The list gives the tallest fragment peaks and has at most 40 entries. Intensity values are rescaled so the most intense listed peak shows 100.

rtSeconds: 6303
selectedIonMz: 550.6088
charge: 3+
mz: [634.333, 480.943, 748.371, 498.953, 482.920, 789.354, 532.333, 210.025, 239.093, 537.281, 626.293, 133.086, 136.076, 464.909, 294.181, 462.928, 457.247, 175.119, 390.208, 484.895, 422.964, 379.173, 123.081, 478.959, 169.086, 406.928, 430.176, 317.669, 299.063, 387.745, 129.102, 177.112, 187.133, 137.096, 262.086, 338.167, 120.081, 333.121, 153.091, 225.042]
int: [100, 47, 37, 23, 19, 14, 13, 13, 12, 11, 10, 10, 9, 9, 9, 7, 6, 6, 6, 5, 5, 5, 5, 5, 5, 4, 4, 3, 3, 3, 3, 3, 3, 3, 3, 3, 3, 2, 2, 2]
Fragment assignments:
y1 +R	175.119
y3 +TN	390.208
y4 +F	537.281
y5 +P	634.333
y5++	317.669
y6 +N	748.371
b2 +M(ox)N	262.086
b3 +A	333.121
b4 +P	430.176
b6 +PV	626.293
b7 +Y	789.354
int PPV	294.181
int PPVY	457.247
F immonium	120.081
Y immonium	136.076
Top candidate: M(ox)NAPPVYLNPFTNR
Confidence in the match: 99%
Mods: oxidation on M1; Elemental formula: C74H112N20O21S; Error: +0.9 ppm; Bonds covered: 10 of 13; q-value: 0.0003; Source protein: Cytochrome c oxidase subunit (COX90, Q8LK22); Location: 78-91; Protein's organism: Chlamydomonas reinhardtii; Observed mass: 1648.805 Da

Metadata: Sampled organism(s): Chlamydomonas reinhardtii. Cleavage enzyme: trypsin. Acquisition instrument: Q Exactive HF.